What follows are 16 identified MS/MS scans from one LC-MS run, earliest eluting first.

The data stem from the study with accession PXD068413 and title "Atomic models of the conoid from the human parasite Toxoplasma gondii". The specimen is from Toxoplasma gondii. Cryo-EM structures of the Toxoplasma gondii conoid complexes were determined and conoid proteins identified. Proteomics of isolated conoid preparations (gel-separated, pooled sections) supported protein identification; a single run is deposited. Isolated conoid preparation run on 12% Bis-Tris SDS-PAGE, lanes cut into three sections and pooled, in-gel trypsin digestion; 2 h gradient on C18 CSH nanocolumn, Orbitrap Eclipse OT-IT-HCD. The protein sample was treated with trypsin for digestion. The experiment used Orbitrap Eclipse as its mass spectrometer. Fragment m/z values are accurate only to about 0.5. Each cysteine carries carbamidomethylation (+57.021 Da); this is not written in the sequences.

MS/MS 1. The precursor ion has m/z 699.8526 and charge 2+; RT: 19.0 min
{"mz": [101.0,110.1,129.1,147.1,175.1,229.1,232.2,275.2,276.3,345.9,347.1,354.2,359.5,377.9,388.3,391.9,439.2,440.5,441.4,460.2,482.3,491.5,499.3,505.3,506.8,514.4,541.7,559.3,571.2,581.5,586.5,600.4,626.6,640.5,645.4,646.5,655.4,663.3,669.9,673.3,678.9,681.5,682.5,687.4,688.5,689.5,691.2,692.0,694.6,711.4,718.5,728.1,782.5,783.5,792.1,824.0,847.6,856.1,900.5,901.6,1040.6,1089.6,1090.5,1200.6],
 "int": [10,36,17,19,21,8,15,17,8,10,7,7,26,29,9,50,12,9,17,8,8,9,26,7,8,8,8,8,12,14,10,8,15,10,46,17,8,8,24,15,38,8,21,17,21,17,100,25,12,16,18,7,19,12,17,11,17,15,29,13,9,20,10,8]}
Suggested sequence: QVRDPDEAELAR
Certainty: 0.99
Modifications: none | Precursor mass error: +0.5 ppm | Order not shown by the fragments: Q1-V2, R3-D4, P5-D6, A8-E9, L10-A11
Marked peaks: 175.1 = y1; 559.3 = y5; 688.5 = y6; 900.5 = y8; 586.5 = y10++; 499.3 = b4; 711.4 = b6; 1040.6 = b9; 229.1 = y2-NH3; 482.3 = b4-NH3; 691.2 = precursor-H2O++; 901.6 = y8 isotope

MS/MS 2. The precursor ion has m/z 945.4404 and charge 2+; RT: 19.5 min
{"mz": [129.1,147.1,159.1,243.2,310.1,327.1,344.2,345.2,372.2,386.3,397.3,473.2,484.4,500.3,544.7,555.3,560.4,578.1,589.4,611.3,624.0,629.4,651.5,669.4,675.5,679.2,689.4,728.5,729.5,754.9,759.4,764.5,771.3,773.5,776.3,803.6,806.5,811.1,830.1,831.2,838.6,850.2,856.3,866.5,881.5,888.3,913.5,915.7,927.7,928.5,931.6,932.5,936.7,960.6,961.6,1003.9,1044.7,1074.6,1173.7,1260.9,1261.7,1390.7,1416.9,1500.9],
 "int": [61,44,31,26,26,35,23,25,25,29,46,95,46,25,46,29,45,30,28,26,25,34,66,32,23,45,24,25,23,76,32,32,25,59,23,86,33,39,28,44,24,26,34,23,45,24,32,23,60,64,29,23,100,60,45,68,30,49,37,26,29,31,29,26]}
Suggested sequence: SAADEDGAELKNESPGTAK
Certainty: 0.99
Modifications: none | Precursor mass error: +0.6 ppm | Order not shown by the fragments: S1-A2, G7-A8, P15-A18
Marked peaks: 147.1 = y1; 473.2 = y5; 560.4 = y6; 689.4 = y7; 803.6 = y8; 931.6 = y9; 1044.7 = y10; 1173.7 = y11; 651.5 = y13++; 1416.9 = y14; 773.5 = y15++; 831.2 = y16++; 866.5 = y17++; 159.1 = b2; 345.2 = b4; 589.4 = b6; 129.1 = y1-H2O; 327.1 = b4-H2O; 936.7 = precursor-H2O++

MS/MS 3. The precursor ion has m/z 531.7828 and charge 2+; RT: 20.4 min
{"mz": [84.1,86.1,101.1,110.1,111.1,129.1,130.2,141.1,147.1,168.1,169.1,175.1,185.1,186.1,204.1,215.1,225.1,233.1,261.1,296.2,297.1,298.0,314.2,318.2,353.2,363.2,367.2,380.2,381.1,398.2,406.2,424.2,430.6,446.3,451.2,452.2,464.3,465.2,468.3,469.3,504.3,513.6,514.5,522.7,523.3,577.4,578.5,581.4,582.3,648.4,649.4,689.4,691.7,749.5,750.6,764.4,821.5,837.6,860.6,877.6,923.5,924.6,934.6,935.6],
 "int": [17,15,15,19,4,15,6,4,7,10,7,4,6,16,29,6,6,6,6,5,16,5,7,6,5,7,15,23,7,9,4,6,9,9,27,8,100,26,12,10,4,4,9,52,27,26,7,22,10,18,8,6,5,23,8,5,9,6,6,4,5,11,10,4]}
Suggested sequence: QGQTALPYGK
Certainty: 0.99
Modifications: none | Precursor mass error: +0.5 ppm | Order not shown by the fragments: none
Marked peaks: 147.1 = y1; 204.1 = y2; 367.2 = y3; 464.3 = y4; 577.4 = y5; 648.4 = y6; 749.5 = y7; 877.6 = y8; 934.6 = y9; 186.1 = b2; 314.2 = b3; 129.1 = y1-H2O; 446.3 = y4-H2O; 860.6 = y8-NH3; 168.1 = b2-H2O; 296.2 = b3-H2O; 297.1 = b3-NH3; 398.2 = b4-NH3; 468.3 = b5-H2O; 581.4 = b6-H2O; 101.1 = a1; 522.7 = precursor-H2O++; 86.1 = immonium L/I; 465.2 = y4 isotope; 578.5 = y5 isotope; 649.4 = y6 isotope; 750.6 = y7 isotope; 935.6 = y9 isotope

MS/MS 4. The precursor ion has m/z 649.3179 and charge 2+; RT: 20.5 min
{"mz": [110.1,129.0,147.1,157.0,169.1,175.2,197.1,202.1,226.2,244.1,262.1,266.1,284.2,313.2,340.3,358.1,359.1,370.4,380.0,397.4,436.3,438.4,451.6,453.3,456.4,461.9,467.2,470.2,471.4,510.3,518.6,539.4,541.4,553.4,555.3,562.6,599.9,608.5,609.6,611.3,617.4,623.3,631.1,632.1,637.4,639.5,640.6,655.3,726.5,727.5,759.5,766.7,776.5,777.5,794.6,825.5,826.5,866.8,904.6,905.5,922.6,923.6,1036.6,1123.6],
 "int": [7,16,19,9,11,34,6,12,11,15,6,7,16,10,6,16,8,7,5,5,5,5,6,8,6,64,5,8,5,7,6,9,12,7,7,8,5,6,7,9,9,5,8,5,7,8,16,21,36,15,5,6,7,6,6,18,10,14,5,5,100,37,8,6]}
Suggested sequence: SSSNPVANAWHK
Certainty: 0.99
Modifications: none | Precursor mass error: +0.1 ppm | Order not shown by the fragments: H11-K12
Marked peaks: 284.2 = y2; 470.2 = y3; 541.4 = y4; 655.3 = y5; 726.5 = y6; 825.5 = y7; 922.6 = y8; 461.9 = y8++; 1036.6 = y9; 175.2 = b2; 262.1 = b3; 453.3 = y3-NH3; 637.4 = y5-H2O; 904.6 = y8-H2O; 905.5 = y8-NH3; 157.0 = b2-H2O; 244.1 = b3-H2O; 358.1 = b4-H2O; 555.3 = b6-NH3; 147.1 = y1 or a2; 640.6 = precursor-H2O++; 110.1 = immonium H; 727.5 = y6 isotope; 826.5 = y7 isotope; 923.6 = y8 isotope

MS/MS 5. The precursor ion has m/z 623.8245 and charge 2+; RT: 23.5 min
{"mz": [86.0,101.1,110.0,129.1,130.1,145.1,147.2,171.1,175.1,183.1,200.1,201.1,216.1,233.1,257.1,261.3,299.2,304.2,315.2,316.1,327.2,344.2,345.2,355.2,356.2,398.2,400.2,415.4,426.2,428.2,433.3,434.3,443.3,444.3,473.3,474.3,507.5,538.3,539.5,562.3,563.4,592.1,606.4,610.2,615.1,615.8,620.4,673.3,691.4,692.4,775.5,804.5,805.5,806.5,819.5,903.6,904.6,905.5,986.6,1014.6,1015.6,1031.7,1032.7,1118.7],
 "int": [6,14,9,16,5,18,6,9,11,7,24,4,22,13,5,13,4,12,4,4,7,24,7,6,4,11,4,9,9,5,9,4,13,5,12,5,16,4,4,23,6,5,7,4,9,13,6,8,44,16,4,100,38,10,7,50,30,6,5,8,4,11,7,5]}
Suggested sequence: KGELAQFPDGGK
Certainty: 0.85
Modifications: none | Precursor mass error: -0.7 ppm | Order not shown by the fragments: G2-E3, A5-Q6, P8-D9
Marked peaks: 147.2 = y1; 261.3 = y3; 473.3 = y5; 620.4 = y6; 819.5 = y8; 1118.7 = y11; 315.2 = b3; 428.2 = b4; 986.6 = b9; 129.1 = y1-H2O; 610.2 = b6-NH3; 101.1 = a1; 400.2 = a4; 615.1 = precursor-H2O++; 86.0 = immonium L/I; 474.3 = y5 isotope

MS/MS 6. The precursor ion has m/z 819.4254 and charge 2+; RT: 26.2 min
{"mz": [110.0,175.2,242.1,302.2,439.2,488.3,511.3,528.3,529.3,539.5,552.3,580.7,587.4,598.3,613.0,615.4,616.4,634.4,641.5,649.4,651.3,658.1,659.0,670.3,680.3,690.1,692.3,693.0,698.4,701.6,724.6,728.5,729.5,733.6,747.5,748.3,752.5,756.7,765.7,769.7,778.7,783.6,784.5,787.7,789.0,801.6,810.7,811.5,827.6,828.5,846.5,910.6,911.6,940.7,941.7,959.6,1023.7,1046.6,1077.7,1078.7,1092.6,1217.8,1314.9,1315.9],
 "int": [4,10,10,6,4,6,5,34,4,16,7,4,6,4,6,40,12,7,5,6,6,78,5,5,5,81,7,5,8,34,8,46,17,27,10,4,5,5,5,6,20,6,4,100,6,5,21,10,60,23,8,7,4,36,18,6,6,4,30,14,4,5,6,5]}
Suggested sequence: ATSPGM[Oxidation]HLVLSPQQR
Certainty: 0.99
Modifications: oxidation on M6 | Precursor mass error: +0.4 ppm | Order not shown by the fragments: A1-T2, P12-Q14
Marked peaks: 175.2 = y1; 528.3 = y4; 615.4 = y5; 728.5 = y6; 827.6 = y7; 940.7 = y8; 1077.7 = y9; 539.5 = y9++; 613.0 = y10++; 641.5 = y11++; 690.1 = y12++; 733.6 = y13++; 698.4 = b7; 910.6 = b9; 1023.7 = b10; 511.3 = y4-NH3; 598.3 = y5-NH3; 242.1 = b3-H2O; 680.3 = b7-H2O; 1092.6 = b11-H2O; 810.7 = precursor-H2O++; 110.0 = immonium H; 529.3 = y4 isotope; 616.4 = y5 isotope; 729.5 = y6 isotope; 828.5 = y7 isotope; 911.6 = b9 isotope; 941.7 = y8 isotope; 1078.7 = y9 isotope

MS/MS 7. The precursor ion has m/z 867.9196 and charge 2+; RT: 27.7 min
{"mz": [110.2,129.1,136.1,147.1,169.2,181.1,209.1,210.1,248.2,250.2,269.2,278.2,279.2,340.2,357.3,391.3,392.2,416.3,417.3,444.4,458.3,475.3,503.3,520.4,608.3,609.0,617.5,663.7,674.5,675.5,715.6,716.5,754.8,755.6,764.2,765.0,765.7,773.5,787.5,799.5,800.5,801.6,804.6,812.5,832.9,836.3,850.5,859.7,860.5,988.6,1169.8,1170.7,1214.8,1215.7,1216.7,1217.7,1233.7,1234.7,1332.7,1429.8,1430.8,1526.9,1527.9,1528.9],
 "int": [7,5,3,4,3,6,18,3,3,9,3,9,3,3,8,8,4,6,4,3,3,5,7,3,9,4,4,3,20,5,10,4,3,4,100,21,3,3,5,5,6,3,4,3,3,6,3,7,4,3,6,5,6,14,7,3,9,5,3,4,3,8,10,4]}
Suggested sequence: HAPPSAADASDEAASPLK
Certainty: 0.99
Modifications: none | Precursor mass error: +1.5 ppm | Order not shown by the fragments: S5-D8, A9-A14, P16-L17
Marked peaks: 147.1 = y1; 357.3 = y3; 444.4 = y4; 988.6 = y10; 1332.7 = y14; 1429.8 = y15; 1526.9 = y16; 764.2 = y16++; 799.5 = y17++; 209.1 = b2; 340.2 = y3-NH3; 812.5 = y8-H2O; 800.5 = b9-H2O; 181.1 = a2; 278.2 = a3; 715.6 = y7 or y15++; 801.6 = b9-H2O isotope; 1430.8 = y15 isotope; 1527.9 = y16 isotope

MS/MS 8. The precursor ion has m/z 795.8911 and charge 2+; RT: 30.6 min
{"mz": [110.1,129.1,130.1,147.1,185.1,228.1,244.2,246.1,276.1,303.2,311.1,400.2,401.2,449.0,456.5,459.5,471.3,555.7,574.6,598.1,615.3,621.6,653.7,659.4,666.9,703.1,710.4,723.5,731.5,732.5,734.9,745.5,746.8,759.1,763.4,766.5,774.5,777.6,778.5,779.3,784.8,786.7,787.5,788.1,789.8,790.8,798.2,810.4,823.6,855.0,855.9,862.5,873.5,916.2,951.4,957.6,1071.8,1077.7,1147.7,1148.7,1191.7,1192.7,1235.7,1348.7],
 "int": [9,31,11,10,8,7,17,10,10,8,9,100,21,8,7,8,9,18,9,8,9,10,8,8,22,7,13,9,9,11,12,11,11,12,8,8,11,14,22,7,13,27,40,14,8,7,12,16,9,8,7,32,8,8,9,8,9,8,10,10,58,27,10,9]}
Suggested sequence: RQDPPSEFLGTSEK
Certainty: 0.90
Modifications: none | Precursor mass error: -0.6 ppm | Order not shown by the fragments: R1-D3, P4-E7, L9-S12
Marked peaks: 147.1 = y1; 276.1 = y2; 1191.7 = y11; 400.2 = b3; 810.4 = b7; 957.6 = b8; 763.4 = y7-H2O; 1077.7 = y10-NH3; 129.1 = a1; 401.2 = b3 isotope; 1192.7 = y11 isotope

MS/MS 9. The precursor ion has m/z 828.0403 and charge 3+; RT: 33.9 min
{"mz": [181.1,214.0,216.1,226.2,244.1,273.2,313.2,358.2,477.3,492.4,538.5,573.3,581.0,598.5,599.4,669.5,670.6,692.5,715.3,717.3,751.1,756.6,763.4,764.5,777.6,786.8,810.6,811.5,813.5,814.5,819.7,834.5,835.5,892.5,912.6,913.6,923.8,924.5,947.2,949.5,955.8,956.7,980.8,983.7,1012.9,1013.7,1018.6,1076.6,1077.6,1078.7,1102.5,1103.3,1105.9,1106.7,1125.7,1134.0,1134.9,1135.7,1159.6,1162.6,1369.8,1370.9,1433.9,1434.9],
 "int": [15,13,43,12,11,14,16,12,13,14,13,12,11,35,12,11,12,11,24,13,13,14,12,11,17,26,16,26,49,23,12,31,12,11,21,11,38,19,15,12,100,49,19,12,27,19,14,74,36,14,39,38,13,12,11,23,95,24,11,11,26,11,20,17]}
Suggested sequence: SQGGENPQNHPIM[Oxidation]PSEAAEYGPR
Certainty: 0.99
Modifications: oxidation on M13 | Precursor mass error: +0.5 ppm | Order not shown by the fragments: S1-Q2, G4-E5, P7-N9, P11-M13, P14-S15, A18-E19, Y20-R23
Marked peaks: 492.4 = y4; 692.5 = y6; 763.4 = y7; 892.5 = y8; 1076.6 = y10; 1433.9 = y13; 955.8 = y17++; 1012.9 = y18++; 1134.0 = y21++; 756.6 = y21+++; 216.1 = b2; 273.2 = b3; 573.3 = b6; 912.6 = b9; 313.2 = b4-NH3; 1105.9 = y20++ or b21++; 913.6 = b9 isotope; 1434.9 = y13 isotope

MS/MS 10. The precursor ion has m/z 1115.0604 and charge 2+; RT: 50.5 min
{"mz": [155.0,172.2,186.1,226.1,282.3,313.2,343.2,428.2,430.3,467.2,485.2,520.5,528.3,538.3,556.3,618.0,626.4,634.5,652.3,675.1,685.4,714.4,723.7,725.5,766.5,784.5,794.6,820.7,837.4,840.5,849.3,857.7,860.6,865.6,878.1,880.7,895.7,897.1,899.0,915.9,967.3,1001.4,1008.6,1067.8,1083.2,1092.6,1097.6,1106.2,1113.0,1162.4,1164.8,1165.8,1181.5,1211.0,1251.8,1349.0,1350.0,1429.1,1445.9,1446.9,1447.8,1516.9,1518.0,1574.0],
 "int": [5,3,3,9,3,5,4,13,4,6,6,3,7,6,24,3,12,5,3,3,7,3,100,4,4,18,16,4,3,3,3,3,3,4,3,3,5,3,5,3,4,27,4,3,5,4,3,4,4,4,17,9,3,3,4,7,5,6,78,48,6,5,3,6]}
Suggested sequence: EVPGASDGAPPSPTATPAPVSPAR
Certainty: 0.99
Modifications: none | Precursor mass error: -0.5 ppm | Order not shown by the fragments: E1-V2, P3-D7, T14-A15, P17-A18, P19-V20, P22-R24
Marked peaks: 343.2 = y3; 430.3 = y4; 626.4 = y6; 794.6 = y8; 895.7 = y9; 1067.8 = y11; 1164.8 = y12; 1251.8 = y13; 1349.0 = y14; 675.1 = y14++; 1445.9 = y15; 723.7 = y15++; 1516.9 = y16; 1574.0 = y17; 1001.4 = y22++; 784.5 = b9; 766.5 = b9-H2O; 685.4 = a8; 1106.2 = precursor-H2O++; 1165.8 = y12 isotope; 1350.0 = y14 isotope; 1446.9 = y15 isotope; 1518.0 = y16 isotope

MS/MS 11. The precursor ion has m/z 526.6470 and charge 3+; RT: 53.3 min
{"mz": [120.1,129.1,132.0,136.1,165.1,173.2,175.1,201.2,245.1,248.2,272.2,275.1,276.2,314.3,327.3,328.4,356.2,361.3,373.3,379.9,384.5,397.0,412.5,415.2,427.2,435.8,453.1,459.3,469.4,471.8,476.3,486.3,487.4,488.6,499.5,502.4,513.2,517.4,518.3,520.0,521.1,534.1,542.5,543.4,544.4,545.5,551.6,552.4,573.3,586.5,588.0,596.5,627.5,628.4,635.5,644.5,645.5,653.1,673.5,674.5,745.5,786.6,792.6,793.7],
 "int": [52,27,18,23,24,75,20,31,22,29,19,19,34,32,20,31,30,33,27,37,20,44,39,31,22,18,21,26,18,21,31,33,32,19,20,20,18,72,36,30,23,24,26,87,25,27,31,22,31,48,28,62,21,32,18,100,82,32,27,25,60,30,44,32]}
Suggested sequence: KKESLSLFQGVLTK
Certainty: 0.99
Modifications: none | Precursor mass error: +0.2 ppm | Order not shown by the fragments: K1-L5, G10-V11, T13-K14
Marked peaks: 248.2 = y2; 361.3 = y3; 517.4 = y5; 645.5 = y6; 792.6 = y7; 397.0 = y7++; 586.5 = b5; 673.5 = b6; 786.6 = b7; 627.5 = y6-H2O; 129.1 = y1-H2O or b2++; 120.1 = immonium F

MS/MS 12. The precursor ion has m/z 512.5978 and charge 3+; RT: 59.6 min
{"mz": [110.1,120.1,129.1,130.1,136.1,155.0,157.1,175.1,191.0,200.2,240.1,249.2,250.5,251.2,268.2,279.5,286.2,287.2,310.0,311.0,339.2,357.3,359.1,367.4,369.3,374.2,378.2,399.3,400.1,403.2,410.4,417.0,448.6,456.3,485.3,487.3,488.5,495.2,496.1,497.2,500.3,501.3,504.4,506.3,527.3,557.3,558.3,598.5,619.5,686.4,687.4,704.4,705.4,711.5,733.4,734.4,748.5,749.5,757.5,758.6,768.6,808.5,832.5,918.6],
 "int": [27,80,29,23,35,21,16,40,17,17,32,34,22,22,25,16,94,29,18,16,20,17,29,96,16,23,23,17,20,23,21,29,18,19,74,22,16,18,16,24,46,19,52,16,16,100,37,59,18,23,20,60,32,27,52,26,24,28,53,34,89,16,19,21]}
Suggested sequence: HVHLMDVFGPVER
Certainty: 0.99
Modifications: none | Precursor mass error: +0.1 ppm | Order not shown by the fragments: H1-H3, V11-E12
Marked peaks: 175.1 = y1; 403.2 = y3; 500.3 = y4; 557.3 = y5; 704.4 = y6; 918.6 = y8; 374.2 = b3; 487.3 = b4; 310.0 = b5++; 733.4 = b6; 367.4 = b6++; 832.5 = b7; 417.0 = b7++; 686.4 = y6-H2O; 110.1 = immonium H; 120.1 = immonium F; 501.3 = y4 isotope; 558.3 = y5 isotope; 705.4 = y6 isotope; 734.4 = b6 isotope

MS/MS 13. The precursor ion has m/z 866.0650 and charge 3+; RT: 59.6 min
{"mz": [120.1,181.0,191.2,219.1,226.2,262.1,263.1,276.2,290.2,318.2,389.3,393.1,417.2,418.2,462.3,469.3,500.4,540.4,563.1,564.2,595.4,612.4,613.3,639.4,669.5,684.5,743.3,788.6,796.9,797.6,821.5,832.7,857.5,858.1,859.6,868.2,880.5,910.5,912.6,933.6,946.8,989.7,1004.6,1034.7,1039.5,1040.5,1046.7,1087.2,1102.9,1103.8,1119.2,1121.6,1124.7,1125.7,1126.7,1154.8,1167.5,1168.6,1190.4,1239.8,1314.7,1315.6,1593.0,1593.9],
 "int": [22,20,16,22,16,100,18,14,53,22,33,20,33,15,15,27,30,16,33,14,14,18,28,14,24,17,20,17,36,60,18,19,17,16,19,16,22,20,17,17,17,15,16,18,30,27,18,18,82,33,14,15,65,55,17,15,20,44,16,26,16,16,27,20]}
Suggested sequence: NM[Oxidation]MPEISNAPQQDPDDLALSTHR
Certainty: 0.95
Alternatives: NMM[Oxidation]PEISNAPQQDPDDLALSTHR (confidence 0.05)
Modifications: oxidation on M2 | Precursor mass error: +1.5 ppm | Order not shown by the fragments: N1-M2, P4-E5, I6-N8, P10-Q12, P14-D15, L17-A18, S20-R23
Marked peaks for the first candidate: 500.4 = y4; 613.3 = y5; 797.6 = y7; 912.6 = y8; 1124.7 = y10; 563.1 = y10++; 1239.8 = y11; 1593.0 = y14; 796.9 = y14++; 832.7 = y15++; 989.7 = y18++; 1102.9 = y20++; 262.1 = b2; 393.1 = b3; 933.6 = b8; 1004.6 = b9; 595.4 = y5-H2O; 462.3 = a4; 684.5 = y6 or y12++; 1125.7 = y10 isotope; 1593.9 = y14 isotope

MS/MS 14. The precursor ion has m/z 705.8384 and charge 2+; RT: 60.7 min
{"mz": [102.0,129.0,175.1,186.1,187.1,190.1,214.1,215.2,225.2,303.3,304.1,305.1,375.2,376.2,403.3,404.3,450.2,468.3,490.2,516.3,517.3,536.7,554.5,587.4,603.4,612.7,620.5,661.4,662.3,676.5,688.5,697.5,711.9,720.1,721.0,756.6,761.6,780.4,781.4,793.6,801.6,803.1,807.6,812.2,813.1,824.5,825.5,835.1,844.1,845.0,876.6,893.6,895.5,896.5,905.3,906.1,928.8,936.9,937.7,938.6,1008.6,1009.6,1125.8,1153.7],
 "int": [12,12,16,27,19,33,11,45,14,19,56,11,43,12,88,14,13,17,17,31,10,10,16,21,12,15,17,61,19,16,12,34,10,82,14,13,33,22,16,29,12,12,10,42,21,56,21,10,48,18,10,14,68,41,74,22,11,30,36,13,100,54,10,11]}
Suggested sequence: [Acetyl]-M[Oxidation]NVLAYGTAEQR
Certainty: 0.99
Modifications: acetylation on the N-terminus and oxidation on M1 | Precursor mass error: +0.9 ppm | Order not shown by the fragments: G7-E10
Marked peaks: 175.1 = y1; 303.3 = y2; 661.4 = y6; 824.5 = y7; 895.5 = y8; 1008.6 = y9; 554.5 = y10++; 190.1 = b1; 304.1 = b2; 403.3 = b3; 516.3 = b4; 587.4 = b5; 375.2 = a3; 404.3 = b3 isotope; 517.3 = b4 isotope; 662.3 = y6 isotope; 825.5 = y7 isotope; 896.5 = y8 isotope; 1009.6 = y9 isotope

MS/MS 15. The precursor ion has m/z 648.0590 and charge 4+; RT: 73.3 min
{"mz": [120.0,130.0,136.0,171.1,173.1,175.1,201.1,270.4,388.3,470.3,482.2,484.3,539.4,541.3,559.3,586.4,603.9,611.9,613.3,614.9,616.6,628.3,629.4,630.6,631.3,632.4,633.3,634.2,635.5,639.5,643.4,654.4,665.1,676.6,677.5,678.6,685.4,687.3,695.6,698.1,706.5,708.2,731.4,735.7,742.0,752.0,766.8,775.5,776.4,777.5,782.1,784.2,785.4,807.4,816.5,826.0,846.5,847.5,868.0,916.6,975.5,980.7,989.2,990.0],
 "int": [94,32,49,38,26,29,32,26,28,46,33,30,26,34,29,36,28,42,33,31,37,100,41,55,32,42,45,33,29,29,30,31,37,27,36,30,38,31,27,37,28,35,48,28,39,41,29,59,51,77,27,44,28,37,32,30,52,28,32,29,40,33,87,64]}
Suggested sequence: IGGGGSALPAHDEFSAFEAFSAAHSR
Certainty: 0.90
Modifications: none | Precursor mass error: +1.0 ppm | Order not shown by the fragments: I1-L8, P9-A10, H11-F17, A23-S25
Marked peaks: 175.1 = y1; 470.3 = y4; 541.3 = y5; 628.3 = y6; 775.5 = y7; 388.3 = y7++; 846.5 = y8; 975.5 = y9; 603.9 = y16+++; 989.2 = y18++; 613.3 = b8; 629.4 = y6 isotope; 847.5 = y8 isotope

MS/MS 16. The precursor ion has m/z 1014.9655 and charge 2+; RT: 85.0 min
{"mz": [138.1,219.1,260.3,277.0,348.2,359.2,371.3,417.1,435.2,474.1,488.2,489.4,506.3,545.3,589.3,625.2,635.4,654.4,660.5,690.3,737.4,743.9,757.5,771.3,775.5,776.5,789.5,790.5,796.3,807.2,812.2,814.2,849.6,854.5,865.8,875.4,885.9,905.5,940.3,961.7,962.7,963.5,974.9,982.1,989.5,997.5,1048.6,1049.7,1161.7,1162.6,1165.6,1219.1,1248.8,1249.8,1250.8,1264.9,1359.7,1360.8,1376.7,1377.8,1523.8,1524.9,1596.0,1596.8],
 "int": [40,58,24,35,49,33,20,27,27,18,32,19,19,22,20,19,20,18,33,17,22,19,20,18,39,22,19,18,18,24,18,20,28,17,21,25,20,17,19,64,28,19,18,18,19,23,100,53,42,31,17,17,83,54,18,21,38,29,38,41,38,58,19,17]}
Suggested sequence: AM[Oxidation]ESAFQSLSWDDADVLK
Certainty: 0.99
Modifications: oxidation on M2 | Precursor mass error: +0.9 ppm | Order not shown by the fragments: A1-M2, A14-D15, L17-K18
Marked peaks: 260.3 = y2; 359.2 = y3; 545.3 = y5; 660.5 = y6; 775.5 = y7; 961.7 = y8; 1048.6 = y9; 1161.7 = y10; 1248.8 = y11; 1376.7 = y12; 1523.8 = y13; 219.1 = b2; 348.2 = b3; 435.2 = b4; 506.3 = b5; 757.5 = y7-H2O; 417.1 = b4-H2O; 488.2 = b5-H2O; 635.4 = b6-H2O; 776.5 = y7 isotope; 962.7 = y8 isotope; 1049.7 = y9 isotope; 1162.6 = y10 isotope; 1249.8 = y11 isotope; 1377.8 = y12 isotope